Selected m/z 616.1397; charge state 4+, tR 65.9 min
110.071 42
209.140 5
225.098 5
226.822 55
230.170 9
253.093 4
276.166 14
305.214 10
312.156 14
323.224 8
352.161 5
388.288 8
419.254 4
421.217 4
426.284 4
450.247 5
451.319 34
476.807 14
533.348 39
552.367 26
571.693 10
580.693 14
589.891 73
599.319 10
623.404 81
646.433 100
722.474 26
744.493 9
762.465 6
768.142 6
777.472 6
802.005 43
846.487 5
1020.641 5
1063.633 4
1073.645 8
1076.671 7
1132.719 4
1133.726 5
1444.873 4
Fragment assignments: y1 at 451.319; y2 at 552.367; y3 at 623.404; y4 at 722.474; b1 at 419.254; b2++ at 426.284; b3++ at 476.807; b4++ at 533.348; b5++ at 589.891; b6++ at 646.433; b8++ at 744.493; b9++ at 802.005; b10+++ at 580.693; int DH-CO at 225.098; int DH at 253.093; int PVD at 312.156; int VDH at 352.161; imm(H) at 110.071; intact tag at 305.214
Interpretation: (+304.21)-NK(+304.21)TILLPVDHVATK(+304.21)
Conf.: high
Not ruled out: none close
Bond coverage: 12 of 13; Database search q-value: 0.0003; Protein match: Phosphoglycerate kinase (pgk, P62410); Protein positions: 263-276; Observed mass: 2460.530 Da; Residues the ladder does not order: P7-V8

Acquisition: The analysed material came from Bdellovibrio bacteriovorus HD100. Experimental condition: strain: HD100 and K-12 MG1655; material: cell pellet; genotype: wild type; medium: Ca/HEPES buffer. The protein sample was treated with trypsin for digestion. The peptides were measured on Orbitrap Fusion Lumos.